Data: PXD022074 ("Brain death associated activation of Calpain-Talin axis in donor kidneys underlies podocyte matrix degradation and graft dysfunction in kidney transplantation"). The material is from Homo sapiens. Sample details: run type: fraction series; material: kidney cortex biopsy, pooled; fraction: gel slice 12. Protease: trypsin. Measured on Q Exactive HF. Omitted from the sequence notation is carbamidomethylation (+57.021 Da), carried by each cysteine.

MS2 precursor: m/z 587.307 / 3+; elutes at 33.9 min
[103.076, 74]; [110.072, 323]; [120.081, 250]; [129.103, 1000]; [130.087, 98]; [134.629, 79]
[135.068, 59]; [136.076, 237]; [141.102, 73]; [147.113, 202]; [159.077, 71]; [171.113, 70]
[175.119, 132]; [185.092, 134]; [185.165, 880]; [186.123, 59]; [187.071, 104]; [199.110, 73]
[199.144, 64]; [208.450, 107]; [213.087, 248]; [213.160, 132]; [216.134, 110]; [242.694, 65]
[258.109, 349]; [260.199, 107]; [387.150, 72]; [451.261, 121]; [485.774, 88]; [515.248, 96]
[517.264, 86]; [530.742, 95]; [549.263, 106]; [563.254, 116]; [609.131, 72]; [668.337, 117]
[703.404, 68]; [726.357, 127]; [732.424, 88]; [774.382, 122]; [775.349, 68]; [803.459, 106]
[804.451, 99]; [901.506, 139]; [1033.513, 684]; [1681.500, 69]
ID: IVPDSSKPASMSHYLK, good
PTMs: none; Molecular formula: C78H126N20O24S; Calculated mass: 1758.8975 Da; Share of listed intensity explained: 54%; Bonds covered: 5 of 15; Protein match: Dimethylaniline monooxygenase [N-oxide-forming] 4 (FMO4, P31512); Taxon: Homo sapiens; Neutral mass: 1758.899 Da
Fragment matches: 129.103 -> y1-H2O, 185.165 -> a2, 1033.513 -> y9, 110.072 -> H immonium, 136.076 -> Y immonium, 147.113 -> y1, 213.160 -> b2, 774.382 -> y14++, 668.337 -> y12++, 260.199 -> y2, 130.087 -> y1-NH3, 515.248 -> internal PDSSK, 517.264 -> y9++, 387.150 -> internal PDSS